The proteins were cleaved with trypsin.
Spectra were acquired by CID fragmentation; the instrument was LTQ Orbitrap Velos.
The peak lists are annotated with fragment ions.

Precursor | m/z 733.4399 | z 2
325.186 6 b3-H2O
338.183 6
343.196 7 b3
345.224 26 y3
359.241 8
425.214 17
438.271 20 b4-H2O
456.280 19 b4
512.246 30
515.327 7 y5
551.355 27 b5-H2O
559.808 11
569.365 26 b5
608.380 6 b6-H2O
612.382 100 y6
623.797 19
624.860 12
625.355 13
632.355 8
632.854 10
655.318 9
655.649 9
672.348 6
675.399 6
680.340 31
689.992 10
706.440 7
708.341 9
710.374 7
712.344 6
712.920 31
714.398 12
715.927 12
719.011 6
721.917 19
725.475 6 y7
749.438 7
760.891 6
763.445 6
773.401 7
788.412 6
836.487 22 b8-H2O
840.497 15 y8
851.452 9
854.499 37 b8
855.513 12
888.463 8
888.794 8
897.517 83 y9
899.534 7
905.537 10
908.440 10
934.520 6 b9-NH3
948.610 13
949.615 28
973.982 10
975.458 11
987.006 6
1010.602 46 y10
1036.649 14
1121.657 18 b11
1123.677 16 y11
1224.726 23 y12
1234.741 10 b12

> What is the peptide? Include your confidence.
IQTILGDLPGILGR, probability 0.99

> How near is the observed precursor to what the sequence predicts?
The m/z should be 733.4405 in theory, so the error is -0.8 ppm.

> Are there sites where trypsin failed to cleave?
Missed cleavages: none.

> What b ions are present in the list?
b3, b4, b5, b8, b11 and b12.